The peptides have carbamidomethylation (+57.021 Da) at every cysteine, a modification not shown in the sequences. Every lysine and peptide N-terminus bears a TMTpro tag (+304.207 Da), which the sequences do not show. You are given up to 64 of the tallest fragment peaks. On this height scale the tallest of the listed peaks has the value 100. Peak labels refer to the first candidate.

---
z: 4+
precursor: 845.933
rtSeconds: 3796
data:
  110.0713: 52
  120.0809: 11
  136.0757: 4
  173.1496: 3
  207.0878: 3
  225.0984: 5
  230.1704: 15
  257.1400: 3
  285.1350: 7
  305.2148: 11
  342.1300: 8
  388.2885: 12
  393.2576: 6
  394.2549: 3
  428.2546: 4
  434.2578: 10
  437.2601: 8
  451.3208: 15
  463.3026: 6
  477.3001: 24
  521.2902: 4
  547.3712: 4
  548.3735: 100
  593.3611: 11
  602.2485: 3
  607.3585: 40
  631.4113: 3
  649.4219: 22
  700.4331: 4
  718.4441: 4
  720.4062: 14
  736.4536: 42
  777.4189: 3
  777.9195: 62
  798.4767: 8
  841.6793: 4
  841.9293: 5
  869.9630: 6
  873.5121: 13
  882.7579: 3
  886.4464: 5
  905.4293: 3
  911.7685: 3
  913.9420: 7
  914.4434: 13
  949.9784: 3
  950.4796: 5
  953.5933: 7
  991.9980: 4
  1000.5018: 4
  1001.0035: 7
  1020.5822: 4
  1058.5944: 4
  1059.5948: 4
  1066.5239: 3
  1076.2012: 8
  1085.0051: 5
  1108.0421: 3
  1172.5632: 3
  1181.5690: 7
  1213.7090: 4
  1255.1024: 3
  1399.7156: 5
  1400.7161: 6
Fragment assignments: 451.32 y1 +K; 548.37 y2 +P; 649.42 y3 +T; 736.45 y4 +S; 873.51 y5 +H; 437.26 y5^2; 1020.58 y6 +F; 913.94 y13^2; 434.26 b1 +E; 521.29 b2 +S; 953.59 b3 +K; 477.30 b3^2; 1213.71 b5 +PY; 607.36 b5^2; 720.41 b7^2 +PE; 777.92 b8^2 +D; 869.96 b10^2 +PS; 949.98 b11^2 +C; 1000.50 b12^2 +T; 631.41 y3-H2O; 718.44 y4-H2O; 428.25 y5-H2O^2; 905.43 y13-NH3^2; 1108.04 b14-NH3^2; 1172.56 b15-NH3^2; 841.68 precursor-NH3^4; 207.09 HS-H2O internal; 225.10 HS internal; 257.14 FH-CO internal; 285.14 FH internal; 342.13 PED internal; 602.25 PYPED internal; 110.07 Imm-H; 120.08 Imm-F; 136.08 Imm-Y; 305.21 whole tag; 841.93 precursor-NH3^4 13C; 914.44 y13^2 13C; 950.48 b11^2 13C; 1001.00 b12^2 13C
Matches:
- ESKPYPEDPSCTMTEFHSTPK	0.99
Monoisotopic mass: 3379.6886 Da
Share of listed intensity explained: 81%
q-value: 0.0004
From protein: Aminopeptidase N (Anpep, P97449)
Protein positions: 253-273
Protein's organism: Mus musculus
Precursor neutral mass: 3379.703 Da

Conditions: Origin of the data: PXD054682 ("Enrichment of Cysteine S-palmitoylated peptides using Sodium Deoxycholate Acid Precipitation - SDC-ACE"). Species in the dataset: Acyrthosiphon pisum and Mus musculus. Proteins were digested with trypsin. The data were collected using HCD fragmentation.